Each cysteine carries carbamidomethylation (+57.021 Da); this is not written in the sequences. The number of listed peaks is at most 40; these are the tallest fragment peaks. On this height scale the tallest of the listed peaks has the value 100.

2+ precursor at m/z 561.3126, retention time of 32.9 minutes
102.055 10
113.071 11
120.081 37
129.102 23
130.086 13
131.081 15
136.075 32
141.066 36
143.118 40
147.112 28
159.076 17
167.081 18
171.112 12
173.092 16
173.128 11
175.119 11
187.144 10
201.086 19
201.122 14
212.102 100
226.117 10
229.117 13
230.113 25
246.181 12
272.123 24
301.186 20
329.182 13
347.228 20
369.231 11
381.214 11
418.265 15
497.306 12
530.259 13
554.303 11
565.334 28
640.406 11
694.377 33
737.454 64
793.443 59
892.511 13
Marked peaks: imm E = 102.055, imm F = 120.081, y1-18 = 129.102, y1-17 = 130.086, a2 = 131.081, b2-18 = 141.066, internal AV-28 = 143.118, y1 = 147.112, b2 = 159.076, internal AV = 171.112, internal TA = 173.092, internal TV-28 = 173.128, internal TV = 201.122, b3-18 = 212.102, internal VE = 229.117, b3 = 230.113, y2 = 246.181, a4 = 301.186, b4 = 329.182, y3 = 347.228, y4 = 418.265, y5 = 565.334, y6 = 694.377, y7 = 793.443, y8 = 892.511
Proposed sequence: GTAVVEFATVK - near certain
Modifications: none
Elemental formula: C51H84N12O16
Calculated mass: 1120.6128 Da
Mass error: -1.9 ppm
Explained intensity: 70%
Backbone bonds with an ion: 9 of 10
Protein match: DnaJ homolog subfamily C member 17 (DNAJC17, Q9NVM6)
Taxon: Homo sapiens
Neutral mass: 1120.611 Da

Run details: organism=Homo sapiens. The sample: run type: fraction series; strain: HCCLM3; material: cells; health: hepatocellular carcinoma; method: Q Exactive, data-dependent LC-MS/MS. Peptides were fragmented with HCD.